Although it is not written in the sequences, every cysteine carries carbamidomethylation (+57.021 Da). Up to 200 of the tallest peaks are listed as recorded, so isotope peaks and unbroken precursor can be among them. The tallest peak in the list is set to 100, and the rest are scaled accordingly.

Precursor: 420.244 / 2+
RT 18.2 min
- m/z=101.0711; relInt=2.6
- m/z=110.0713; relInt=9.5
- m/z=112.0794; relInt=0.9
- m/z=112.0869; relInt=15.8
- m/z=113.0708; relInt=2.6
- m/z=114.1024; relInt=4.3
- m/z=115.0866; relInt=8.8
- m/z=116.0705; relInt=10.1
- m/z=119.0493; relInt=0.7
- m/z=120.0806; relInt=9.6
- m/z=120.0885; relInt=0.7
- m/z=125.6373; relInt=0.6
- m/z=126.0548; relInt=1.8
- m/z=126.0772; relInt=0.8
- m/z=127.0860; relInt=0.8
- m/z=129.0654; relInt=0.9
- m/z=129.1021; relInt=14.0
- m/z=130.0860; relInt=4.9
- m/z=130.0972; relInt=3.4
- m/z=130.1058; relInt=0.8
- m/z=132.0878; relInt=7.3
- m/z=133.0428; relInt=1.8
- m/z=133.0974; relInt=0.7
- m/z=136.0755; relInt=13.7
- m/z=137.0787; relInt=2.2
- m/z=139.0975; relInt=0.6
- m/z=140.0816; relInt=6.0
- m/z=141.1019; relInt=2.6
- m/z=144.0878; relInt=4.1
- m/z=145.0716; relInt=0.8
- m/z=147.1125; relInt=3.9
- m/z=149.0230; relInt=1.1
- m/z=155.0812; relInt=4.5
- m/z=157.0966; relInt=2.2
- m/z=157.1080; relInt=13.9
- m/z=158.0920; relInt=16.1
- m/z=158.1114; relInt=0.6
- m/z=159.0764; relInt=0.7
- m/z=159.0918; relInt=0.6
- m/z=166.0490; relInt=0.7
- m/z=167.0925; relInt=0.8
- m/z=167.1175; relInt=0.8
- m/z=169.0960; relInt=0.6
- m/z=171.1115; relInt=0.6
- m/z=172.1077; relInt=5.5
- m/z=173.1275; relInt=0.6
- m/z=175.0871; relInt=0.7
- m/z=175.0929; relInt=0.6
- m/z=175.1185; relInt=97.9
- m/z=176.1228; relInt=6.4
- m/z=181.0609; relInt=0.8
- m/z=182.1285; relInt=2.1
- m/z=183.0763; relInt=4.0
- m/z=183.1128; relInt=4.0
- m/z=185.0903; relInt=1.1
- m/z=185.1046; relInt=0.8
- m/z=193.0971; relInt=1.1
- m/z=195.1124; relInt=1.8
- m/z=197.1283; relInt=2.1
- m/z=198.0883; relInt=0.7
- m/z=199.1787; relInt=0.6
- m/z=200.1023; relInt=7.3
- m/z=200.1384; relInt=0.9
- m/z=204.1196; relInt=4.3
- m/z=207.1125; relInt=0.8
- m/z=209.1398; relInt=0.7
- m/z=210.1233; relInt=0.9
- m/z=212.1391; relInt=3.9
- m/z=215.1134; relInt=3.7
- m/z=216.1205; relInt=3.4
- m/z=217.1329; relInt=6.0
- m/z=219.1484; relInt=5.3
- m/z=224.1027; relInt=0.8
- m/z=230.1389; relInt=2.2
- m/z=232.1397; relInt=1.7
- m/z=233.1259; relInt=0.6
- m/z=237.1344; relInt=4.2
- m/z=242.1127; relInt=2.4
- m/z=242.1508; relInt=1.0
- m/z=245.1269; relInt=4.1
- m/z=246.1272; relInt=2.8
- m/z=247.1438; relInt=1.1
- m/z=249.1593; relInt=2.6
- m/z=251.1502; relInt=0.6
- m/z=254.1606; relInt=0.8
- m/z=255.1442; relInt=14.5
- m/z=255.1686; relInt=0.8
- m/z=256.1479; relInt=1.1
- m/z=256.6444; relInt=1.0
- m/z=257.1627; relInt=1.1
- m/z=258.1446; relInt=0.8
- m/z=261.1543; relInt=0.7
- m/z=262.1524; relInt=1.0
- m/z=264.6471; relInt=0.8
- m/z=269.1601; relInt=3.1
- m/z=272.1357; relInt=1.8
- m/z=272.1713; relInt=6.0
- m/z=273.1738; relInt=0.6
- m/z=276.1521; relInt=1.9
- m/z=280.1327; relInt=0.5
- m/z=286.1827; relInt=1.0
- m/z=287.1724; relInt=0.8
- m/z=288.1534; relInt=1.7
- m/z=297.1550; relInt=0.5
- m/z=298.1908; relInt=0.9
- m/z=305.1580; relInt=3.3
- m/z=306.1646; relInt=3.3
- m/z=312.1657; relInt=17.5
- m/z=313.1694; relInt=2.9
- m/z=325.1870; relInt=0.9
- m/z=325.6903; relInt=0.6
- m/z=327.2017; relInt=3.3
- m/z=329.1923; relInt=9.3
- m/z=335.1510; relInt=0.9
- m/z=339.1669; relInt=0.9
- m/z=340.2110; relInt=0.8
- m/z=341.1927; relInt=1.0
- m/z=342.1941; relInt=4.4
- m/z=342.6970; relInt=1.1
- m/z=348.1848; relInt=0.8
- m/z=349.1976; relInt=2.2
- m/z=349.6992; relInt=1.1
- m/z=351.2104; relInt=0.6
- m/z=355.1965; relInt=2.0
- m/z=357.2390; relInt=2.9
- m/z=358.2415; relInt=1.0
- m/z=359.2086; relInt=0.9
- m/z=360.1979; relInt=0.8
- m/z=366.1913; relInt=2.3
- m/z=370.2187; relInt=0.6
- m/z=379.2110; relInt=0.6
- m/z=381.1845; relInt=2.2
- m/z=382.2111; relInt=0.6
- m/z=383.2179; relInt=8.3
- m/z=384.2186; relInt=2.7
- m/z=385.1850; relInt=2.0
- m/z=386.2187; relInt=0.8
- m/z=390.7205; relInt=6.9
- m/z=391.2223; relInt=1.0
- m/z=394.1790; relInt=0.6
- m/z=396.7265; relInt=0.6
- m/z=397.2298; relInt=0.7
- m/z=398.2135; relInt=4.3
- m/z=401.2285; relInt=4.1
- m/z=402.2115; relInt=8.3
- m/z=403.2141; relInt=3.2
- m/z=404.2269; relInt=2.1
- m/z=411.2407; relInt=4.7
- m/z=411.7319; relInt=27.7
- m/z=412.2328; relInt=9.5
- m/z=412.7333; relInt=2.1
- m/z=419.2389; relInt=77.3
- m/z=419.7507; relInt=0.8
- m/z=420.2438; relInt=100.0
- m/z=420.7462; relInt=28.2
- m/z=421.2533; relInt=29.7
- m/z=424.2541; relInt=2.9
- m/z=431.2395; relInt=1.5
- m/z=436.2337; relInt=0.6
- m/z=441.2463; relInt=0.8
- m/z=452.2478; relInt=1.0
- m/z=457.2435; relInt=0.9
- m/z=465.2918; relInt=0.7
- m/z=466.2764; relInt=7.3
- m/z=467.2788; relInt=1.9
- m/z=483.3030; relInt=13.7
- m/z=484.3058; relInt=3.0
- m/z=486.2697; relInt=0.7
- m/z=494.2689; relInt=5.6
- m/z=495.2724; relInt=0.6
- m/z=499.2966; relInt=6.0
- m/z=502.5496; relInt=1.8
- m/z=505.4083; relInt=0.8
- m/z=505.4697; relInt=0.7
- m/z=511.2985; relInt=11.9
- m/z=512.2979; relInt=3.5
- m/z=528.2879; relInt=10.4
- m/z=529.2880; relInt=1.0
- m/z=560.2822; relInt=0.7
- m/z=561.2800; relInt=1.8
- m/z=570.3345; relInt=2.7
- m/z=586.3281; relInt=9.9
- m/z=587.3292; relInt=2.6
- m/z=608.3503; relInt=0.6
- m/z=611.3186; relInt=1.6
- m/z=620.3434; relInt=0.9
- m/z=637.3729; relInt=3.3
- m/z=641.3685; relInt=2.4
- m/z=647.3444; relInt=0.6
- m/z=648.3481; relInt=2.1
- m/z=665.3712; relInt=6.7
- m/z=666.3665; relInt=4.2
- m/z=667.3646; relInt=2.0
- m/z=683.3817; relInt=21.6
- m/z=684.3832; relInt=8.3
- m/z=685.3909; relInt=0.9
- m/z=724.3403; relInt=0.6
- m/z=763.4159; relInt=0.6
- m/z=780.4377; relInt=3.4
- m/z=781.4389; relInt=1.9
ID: RPSLPNR (probable)
Modifications: none
Molecular formula: C35H62N14O10
Calculated monoisotopic mass: 838.4773 Da
Measured neutral mass: 838.473 Da
Stretches of unproven order: L4-N6
Peak annotations:
y1 175.1185
y4 499.2966
y5 586.3281
y6 683.3817
y6^2+ 342.1941
b2 254.1606
b3 341.1927
b6 665.3712
y1-H2O 157.1080
y1-NH3 158.0920
y2-NH3 272.1357
b2-NH3 237.1344
b6-NH3 648.3481
a6 637.3729
precursor-H2O^2+ 411.2407
precursor-NH3^2+ 411.7319
precursor^2+ 420.2438
int LPN 325.1870
immonium R-NH3 112.0869
y1-H2O isotope 158.1114
y1 isotope 176.1228
y6^2+ isotope 342.6970
precursor-NH3^2+ isotope 412.2328
precursor-NH3^2+ 2nd isotope 412.7333
precursor^2+ isotope 420.7462
y5 isotope 587.3292
y6 isotope 684.3832
y6 2nd isotope 685.3909

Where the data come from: The study covers Mycobacterium tuberculosis and Homo sapiens. The sample: extract: FASP tryptic digest. Enzyme used for proteolysis: trypsin. MS instrument: Q Exactive | fragmentation: HCD.